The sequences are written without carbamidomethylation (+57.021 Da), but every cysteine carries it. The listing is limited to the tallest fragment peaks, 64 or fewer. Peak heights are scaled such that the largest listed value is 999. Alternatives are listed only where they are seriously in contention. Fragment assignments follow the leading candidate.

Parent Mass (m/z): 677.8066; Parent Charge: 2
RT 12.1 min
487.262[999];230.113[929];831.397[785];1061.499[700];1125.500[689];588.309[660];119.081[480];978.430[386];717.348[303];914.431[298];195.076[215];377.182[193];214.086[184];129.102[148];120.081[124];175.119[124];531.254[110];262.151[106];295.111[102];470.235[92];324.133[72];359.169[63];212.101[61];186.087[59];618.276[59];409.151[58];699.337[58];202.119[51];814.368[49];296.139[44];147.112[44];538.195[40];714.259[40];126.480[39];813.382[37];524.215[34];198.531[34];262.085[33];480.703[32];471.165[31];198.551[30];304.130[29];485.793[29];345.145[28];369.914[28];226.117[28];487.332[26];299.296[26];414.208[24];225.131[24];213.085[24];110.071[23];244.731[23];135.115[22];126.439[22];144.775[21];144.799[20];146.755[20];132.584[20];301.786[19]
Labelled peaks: immonium F 120.081; y1+ 175.119; a2+ 202.119; b2-H2O+ 212.101; b2-NH3+ 213.085; internal PQ 226.117; b2+ 230.113; internal M[+15.9949]N 262.085; y2+ 262.151; internal FM[+15.9949] 295.111; b3-H2O+ 359.169; b3+ 377.182; internal FM[+15.9949]N 409.151; y4-NH3+ 470.235; y4+ 487.262; b4+ 524.215; internal FM[+15.9949]NE 538.195; y5+ 588.309; y10-H2O++ 618.276; y6-H2O+ 699.337; y6+ 717.348; y7-H2O+ 813.382; y7-NH3+ 814.368; y7+ 831.397; y8-CH4SO+ 914.431; y8+ 978.430; y9-CH4SO+ 1061.499; y9+ 1125.500
Call: TQFM[+15.9949]NETPQSR, 99%
PTMs: oxidation on M4
Theoretical neutral mass: 1353.5983 Da
Precursor mass error: +0.2 ppm
Matched intensity: 78%
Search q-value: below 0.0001
From protein: CMP/dCMP-type deaminase domain-containing protein (SMACR_02420, A0A8S8ZJE8)
Location: 97-107
Residues the ladder does not order: T1-Q2, P8-Q9

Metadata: Sample from Sordaria macrospora. Sample conditions: strain: R19027 (wild type); genotype: wild type; genome: PRJNA391581; material: mycelium; time: 7 days; medium: BMM liquid medium; method: trypsin digestion, pH 8. The enzyme used for digestion was trypsin.